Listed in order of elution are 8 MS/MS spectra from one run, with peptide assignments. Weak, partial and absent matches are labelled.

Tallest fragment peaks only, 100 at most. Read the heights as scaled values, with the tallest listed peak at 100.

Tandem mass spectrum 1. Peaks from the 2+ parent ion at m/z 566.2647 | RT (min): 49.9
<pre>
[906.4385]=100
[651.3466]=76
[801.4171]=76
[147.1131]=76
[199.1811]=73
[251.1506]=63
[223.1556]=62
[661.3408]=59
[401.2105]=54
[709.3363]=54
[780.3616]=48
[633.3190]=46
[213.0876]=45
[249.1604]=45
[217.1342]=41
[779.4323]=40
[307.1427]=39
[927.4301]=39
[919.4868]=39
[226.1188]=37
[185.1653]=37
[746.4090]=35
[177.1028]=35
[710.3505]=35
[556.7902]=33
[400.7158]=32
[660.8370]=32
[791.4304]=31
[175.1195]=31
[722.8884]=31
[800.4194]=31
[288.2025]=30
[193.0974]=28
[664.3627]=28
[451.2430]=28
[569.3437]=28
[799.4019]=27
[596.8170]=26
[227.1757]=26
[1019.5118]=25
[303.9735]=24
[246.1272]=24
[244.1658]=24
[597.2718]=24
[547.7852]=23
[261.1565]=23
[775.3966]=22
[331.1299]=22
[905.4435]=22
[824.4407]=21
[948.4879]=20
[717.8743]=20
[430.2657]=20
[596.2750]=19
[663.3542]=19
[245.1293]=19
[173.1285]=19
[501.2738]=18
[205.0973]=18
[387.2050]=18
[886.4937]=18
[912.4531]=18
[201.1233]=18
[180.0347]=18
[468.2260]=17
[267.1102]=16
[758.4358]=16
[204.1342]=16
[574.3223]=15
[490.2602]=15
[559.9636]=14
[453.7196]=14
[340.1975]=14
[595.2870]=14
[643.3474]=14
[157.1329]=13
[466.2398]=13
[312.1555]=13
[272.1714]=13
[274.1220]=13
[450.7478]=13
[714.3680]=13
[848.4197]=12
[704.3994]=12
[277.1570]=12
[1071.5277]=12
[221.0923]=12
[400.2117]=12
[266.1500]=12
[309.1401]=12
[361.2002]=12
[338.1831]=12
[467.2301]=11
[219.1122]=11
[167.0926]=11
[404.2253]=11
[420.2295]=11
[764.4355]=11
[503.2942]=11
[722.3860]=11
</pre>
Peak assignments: 175.1195 y1, 177.1028 a2, 205.0973 b2, 338.1831 y2, 466.2398 y3, 595.2870 y4, 709.3363 y5, 780.3616 y6, 927.4301 y7
Proposed peptides:
* GFFANEQYR - 90%
Modified residues: none
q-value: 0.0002

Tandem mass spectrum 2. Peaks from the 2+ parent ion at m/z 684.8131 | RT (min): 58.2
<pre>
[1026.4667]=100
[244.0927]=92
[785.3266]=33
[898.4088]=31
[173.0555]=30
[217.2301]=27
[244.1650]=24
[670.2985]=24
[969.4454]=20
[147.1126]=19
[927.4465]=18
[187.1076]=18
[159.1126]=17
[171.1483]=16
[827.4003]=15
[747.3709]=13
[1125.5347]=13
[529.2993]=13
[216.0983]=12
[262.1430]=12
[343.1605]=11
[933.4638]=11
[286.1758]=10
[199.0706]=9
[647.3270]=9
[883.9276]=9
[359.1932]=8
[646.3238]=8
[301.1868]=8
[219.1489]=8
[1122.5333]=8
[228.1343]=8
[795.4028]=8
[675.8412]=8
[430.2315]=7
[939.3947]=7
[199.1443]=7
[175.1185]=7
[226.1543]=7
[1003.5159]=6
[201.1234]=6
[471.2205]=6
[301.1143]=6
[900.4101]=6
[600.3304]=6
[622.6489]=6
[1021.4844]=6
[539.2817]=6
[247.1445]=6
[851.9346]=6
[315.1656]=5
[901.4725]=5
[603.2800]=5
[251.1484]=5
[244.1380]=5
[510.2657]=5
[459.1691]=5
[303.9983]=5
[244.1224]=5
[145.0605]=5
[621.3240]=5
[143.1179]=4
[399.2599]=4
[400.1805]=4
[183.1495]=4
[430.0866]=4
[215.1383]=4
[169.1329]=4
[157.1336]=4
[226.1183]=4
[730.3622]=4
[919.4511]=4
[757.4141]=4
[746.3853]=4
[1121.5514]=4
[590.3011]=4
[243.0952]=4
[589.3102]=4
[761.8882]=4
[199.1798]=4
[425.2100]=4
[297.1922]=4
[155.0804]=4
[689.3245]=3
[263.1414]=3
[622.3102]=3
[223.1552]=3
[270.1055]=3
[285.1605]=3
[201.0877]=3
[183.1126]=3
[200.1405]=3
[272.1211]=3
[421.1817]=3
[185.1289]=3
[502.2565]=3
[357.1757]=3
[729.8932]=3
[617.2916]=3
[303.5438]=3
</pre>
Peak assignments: 145.0605 a2, 157.1336 int(AL-CO), 173.0555 b2, 175.1185 y1, 185.1289 int(AL), 216.0983 a3, 228.1343 int(GAV), 244.0927 b3, 244.1380 y2-H2O, 315.1656 a4, 343.1605 b4, 357.1757 int(GALD), 400.1805 b5, 471.2205 b6, 510.2657 y4, 670.2985 y5, 785.3266 y6, 898.4088 y7, 969.4454 y8, 1026.4667 y9, 1125.5347 y10
Proposed peptides:
* DGAVGALDC(+57.02)TFSR - 99%
Modified residues: carbamidomethylation on C9
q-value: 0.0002
Probably mixed in: SVVLMSHLGRPDGVPM(+15.99)PDK/3 at m/z 684.35, with 147.1126 y1, 187.1076 b2, 286.1758 b3, 359.1932 y3, 399.2599 b4, 603.2800 y5

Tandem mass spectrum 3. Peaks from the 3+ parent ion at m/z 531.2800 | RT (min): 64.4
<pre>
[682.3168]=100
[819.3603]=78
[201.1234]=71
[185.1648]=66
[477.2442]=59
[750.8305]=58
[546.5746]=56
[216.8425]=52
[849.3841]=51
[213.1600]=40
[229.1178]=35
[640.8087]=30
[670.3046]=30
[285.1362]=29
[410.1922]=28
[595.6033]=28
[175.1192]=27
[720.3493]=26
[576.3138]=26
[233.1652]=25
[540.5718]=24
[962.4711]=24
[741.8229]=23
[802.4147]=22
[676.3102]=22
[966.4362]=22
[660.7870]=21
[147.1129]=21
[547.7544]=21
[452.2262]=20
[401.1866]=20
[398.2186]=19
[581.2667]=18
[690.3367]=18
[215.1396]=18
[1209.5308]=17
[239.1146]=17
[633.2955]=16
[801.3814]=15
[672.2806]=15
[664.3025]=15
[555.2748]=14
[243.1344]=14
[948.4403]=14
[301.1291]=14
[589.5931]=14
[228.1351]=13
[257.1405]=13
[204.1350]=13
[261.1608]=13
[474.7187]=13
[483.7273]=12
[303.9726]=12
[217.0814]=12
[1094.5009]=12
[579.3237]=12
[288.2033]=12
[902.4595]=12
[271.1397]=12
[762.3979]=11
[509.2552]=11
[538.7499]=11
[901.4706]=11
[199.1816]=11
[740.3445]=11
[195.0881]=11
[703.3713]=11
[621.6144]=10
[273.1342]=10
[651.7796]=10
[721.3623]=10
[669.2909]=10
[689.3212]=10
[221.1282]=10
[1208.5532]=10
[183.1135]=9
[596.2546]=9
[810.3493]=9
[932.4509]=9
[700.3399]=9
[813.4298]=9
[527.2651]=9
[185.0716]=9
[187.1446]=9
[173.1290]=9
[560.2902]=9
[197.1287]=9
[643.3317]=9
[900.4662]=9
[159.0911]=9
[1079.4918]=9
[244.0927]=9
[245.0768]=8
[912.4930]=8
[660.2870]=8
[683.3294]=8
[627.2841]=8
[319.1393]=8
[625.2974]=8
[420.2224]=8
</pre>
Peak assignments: 175.1192 y1, 185.1648 a2, 213.1600 b2, 555.2748 y9++, 640.8087 y11++, 690.3367 y12++, 720.3493 y6, 849.3841 y7, 912.4930 b9-NH3, 962.4711 y8
Proposed peptides:
* VLVGNFIEGHTSYR - 99%
Modified residues: none
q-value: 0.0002

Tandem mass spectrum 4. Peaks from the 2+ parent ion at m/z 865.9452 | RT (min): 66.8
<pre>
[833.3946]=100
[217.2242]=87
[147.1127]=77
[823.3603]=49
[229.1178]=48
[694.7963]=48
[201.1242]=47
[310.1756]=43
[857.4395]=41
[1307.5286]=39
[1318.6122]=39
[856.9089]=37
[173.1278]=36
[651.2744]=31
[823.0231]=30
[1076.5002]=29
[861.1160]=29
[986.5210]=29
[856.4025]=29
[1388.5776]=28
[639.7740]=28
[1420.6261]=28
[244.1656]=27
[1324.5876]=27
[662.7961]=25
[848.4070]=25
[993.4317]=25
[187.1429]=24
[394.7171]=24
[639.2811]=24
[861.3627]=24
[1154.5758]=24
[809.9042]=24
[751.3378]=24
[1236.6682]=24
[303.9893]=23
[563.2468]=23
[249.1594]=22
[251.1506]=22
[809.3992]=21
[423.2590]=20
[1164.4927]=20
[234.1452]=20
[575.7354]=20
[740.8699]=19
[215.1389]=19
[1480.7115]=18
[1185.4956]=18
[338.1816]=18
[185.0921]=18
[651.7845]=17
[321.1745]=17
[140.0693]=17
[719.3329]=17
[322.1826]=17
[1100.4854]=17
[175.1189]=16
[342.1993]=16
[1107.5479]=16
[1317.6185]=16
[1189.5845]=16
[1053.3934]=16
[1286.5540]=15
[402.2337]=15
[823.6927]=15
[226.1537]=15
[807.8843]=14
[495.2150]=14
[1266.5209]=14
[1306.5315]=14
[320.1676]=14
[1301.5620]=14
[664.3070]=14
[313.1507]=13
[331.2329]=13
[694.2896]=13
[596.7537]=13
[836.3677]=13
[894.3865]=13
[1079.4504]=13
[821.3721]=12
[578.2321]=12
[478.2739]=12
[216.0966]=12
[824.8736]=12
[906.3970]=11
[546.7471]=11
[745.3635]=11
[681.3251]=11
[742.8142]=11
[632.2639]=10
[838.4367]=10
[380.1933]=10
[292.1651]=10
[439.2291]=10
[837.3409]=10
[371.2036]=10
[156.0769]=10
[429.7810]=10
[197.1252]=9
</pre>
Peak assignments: 175.1189 y1, 251.1506 b2, 371.2036 y4-NH3, 380.1933 b3, 495.2150 b4, 740.8699 y13++, 745.3635 b6, 809.3992 y14++, 809.9042 y14++ isotope, 856.4025 b7-H2O, 857.4395 precursor-NH3++, 986.5210 y9, 1236.6682 y11, 1480.7115 y13
Proposed peptides:
* LHEDHLEQVLEAAAR - 90%
Modified residues: none
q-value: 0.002

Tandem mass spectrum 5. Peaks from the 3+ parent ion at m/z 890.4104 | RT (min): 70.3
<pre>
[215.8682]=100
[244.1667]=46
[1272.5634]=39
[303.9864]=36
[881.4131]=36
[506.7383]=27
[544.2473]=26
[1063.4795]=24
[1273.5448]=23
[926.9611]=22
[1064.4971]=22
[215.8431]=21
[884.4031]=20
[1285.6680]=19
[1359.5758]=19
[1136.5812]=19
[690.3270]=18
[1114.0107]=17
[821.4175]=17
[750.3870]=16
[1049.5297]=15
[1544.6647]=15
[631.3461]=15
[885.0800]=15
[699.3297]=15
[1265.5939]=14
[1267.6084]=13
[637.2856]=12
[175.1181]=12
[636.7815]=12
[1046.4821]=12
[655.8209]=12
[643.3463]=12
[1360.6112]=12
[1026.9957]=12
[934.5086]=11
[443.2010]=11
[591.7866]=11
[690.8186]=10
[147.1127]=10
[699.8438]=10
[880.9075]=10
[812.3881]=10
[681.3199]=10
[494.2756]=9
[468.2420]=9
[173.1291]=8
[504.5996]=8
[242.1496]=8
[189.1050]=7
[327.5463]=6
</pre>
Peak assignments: 147.1127 y1, 244.1667 y2, 443.2010 b4, 506.7383 b9++, 544.2473 b5, 591.7866 b11++, 636.7815 y11++, 637.2856 y11++ isotope, 655.8209 b12++, 690.3270 b13-H2O++, 690.8186 b13-NH3++, 699.3297 b13++, 812.3881 b15++, 884.4031 precursor-H2O+++, 1046.4821 y9, 1063.4795 y19++, 1114.0107 y20++, 1272.5634 y11, 1359.5758 y12, 1544.6647 y14
Proposed peptides:
* ASFHTPFSHLGQSPEGC(+57.02)SSYTFPK - 90%
Modified residues: carbamidomethylation on C17
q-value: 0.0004

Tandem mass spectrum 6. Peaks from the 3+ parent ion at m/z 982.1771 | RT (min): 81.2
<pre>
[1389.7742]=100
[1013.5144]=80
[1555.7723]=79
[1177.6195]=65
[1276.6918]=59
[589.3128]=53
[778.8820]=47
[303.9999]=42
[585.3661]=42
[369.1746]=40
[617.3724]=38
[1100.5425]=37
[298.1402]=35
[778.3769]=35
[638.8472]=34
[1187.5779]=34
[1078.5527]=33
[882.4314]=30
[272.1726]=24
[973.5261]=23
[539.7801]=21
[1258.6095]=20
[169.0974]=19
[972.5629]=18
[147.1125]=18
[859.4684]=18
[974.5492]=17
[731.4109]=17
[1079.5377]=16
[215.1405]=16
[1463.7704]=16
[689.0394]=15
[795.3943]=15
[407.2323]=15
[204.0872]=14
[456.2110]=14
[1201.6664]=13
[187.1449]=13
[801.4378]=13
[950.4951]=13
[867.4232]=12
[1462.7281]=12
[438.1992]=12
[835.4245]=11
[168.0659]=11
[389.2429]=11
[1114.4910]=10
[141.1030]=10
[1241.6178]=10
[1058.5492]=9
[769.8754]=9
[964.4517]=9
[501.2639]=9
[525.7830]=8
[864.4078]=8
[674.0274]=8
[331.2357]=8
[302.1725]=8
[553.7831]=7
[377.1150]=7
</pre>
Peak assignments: 141.1030 int(PA-CO), 147.1125 y1, 169.0974 int(PA), 298.1402 int(PAE), 369.1746 int(PAEA), 389.2429 y3, 456.2110 int(PAEAS), 539.7801 b11++, 585.3661 y5, 589.3128 b12++, 638.8472 b13++, 778.3769 y15++, 778.8820 y15++ isotope, 795.3943 b8, 801.4378 y7, 882.4314 b9, 1013.5144 y9, 1078.5527 b11, 1100.5425 y10, 1177.6195 b12, 1187.5779 y11, 1258.6095 y12, 1276.6918 b13, 1389.7742 b14
Proposed peptides:
* ASALSEHVSPVVVIPAEASSPDSEPVLEK - 99%
Modified residues: none
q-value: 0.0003
Probably mixed in: TISAQNM(+15.99)DILQNPLM(+15.99)IK/2 at m/z 981.51, with 215.1405 b2, 302.1725 b3, 407.2323 y3, 501.2639 b5, 617.3724 y5, 731.4109 y6, 859.4684 y7, 1555.7723 b14

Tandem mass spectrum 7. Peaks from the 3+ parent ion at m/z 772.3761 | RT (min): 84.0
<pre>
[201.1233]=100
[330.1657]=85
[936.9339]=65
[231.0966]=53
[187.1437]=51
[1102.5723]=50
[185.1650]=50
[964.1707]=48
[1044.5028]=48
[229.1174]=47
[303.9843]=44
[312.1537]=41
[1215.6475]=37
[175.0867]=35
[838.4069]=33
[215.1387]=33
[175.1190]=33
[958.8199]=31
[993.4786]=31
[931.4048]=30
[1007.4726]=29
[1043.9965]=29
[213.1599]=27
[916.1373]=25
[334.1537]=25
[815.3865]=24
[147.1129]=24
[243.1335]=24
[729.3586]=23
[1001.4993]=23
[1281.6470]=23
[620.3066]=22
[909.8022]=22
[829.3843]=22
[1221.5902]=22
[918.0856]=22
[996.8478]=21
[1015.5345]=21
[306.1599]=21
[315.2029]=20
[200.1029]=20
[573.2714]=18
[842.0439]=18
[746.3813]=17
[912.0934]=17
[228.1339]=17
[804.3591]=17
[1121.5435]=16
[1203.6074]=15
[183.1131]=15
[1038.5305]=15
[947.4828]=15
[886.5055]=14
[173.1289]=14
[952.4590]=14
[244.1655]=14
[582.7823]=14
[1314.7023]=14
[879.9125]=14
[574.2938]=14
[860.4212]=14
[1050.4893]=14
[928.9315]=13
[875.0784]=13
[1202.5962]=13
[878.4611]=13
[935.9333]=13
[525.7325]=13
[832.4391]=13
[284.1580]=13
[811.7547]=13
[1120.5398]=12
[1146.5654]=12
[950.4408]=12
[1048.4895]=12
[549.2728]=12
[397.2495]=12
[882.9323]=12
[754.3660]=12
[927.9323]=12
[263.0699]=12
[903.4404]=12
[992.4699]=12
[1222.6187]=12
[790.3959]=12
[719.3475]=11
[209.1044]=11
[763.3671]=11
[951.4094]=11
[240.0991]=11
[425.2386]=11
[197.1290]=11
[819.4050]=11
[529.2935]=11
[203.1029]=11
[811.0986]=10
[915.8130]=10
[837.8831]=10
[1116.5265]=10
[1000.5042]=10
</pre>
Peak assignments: 147.1129 y1, 201.1233 a2, 229.1174 b2, 312.1537 b3-H2O, 330.1657 b3, 425.2386 b4-H2O, 549.2728 y4, 620.3066 y5, 729.3586 y13++, 815.3865 y15++, 879.9125 y16++, 927.9323 y17-H2O++, 936.9339 y17++, 950.4408 y8, 993.4786 y18++, 1007.4726 y9, 1043.9965 y19++, 1044.5028 y19++ isotope, 1120.5398 y10, 1121.5435 y10 isotope, 1221.5902 y11
Proposed peptides:
* DLTLNEGDVHTLGC(+57.02)GIAEC(+57.02)LK - 90%
Modified residues: carbamidomethylation on C14 and carbamidomethylation on C19
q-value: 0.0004

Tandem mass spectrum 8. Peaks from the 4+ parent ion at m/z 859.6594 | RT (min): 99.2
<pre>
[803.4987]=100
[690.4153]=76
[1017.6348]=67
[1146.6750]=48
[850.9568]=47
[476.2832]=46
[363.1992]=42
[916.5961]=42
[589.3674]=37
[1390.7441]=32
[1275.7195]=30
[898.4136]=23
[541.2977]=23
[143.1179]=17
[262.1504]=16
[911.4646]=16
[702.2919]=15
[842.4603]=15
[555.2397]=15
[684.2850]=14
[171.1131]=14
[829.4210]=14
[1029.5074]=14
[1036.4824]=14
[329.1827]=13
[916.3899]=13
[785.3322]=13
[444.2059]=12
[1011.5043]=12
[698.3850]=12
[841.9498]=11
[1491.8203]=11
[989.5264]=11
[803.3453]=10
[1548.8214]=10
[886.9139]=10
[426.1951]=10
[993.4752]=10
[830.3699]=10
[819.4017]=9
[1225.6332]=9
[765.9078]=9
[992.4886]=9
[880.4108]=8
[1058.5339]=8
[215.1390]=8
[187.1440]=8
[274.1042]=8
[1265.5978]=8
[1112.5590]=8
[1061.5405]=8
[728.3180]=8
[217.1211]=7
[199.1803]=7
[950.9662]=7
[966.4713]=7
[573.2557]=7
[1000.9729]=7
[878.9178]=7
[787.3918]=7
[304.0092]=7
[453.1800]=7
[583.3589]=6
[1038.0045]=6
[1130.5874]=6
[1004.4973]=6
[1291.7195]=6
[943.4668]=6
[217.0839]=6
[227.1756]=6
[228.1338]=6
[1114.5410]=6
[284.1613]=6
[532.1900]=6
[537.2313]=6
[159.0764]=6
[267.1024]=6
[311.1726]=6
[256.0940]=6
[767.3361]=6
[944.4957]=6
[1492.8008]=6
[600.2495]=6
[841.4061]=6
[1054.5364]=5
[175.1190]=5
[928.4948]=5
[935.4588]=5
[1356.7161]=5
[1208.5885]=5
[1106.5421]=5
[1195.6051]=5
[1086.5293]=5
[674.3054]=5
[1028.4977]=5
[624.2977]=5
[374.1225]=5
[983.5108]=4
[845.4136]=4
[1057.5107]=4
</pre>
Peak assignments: 262.1504 y5-H2O++, 329.1827 y3-H2O, 541.2977 y5, 583.3589 b5, 624.2977 b11-H2O++, 674.3054 b12-NH3++, 698.3850 b6, 767.3361 b14-NH3++, 829.4210 b7, 886.9139 y15++, 911.4646 y8, 943.4668 y16++, 992.4886 b8, 1000.9729 y17++, 1036.4824 y18++, 1058.5339 y9, 1114.5410 y20++, 1195.6051 y10, 1265.5978 b11
Proposed peptides:
* ERALIDMYSEGVADLGEMIM(+15.99)HFPLC(+57.02)PPAEK - 50%
* ERALIDMYSEGVADLGEM(+15.99)IMHFPLC(+57.02)PPAEK - 35%
The site of the modification is ambiguous.

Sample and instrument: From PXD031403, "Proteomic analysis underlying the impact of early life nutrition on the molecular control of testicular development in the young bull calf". The sample originates from Bos taurus. Recorded for this sample: material: testes parenchyma. Digested with trypsin. The fragmentation method was HCD, and the measurements were made on Q Exactive.